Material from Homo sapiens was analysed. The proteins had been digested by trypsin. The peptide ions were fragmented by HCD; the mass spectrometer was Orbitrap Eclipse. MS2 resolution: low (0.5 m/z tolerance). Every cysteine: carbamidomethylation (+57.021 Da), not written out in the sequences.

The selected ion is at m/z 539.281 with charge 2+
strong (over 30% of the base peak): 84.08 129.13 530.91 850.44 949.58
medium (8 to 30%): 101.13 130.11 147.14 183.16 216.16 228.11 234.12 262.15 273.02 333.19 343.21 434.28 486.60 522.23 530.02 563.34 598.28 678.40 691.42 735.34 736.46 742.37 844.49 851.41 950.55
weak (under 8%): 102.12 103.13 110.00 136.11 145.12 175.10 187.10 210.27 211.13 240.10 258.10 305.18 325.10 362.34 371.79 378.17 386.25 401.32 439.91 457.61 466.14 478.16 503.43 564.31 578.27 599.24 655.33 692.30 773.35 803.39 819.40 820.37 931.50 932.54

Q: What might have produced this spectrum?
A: KVDGGGTSAASK, near certain

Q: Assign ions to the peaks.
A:
m/z 129.13: y1-H2O
m/z 850.44: y10
m/z 949.58: y11
m/z 735.34: y9
m/z 851.41: y10 13C
m/z 147.14: y1
m/z 598.28: b7-NH3
m/z 234.12: y2
m/z 343.21: b3
m/z 228.11: b2
m/z 678.40: y8
m/z 101.13: a1
m/z 950.55: y11 13C
m/z 736.46: y9 13C
m/z 844.49: b10
m/z 216.16: y2-H2O
m/z 599.24: b7-NH3 13C
m/z 773.35: b9
m/z 211.13: b2-NH3
m/z 210.27: b2-H2O
m/z 305.18: y3

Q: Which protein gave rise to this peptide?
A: Protein GPR108 (GPR108, Q9NPR9), residues 163 to 174.

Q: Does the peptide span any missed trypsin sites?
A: 1, located after K1.

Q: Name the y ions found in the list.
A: y1, y2, y3, y8, y9, y10 and y11.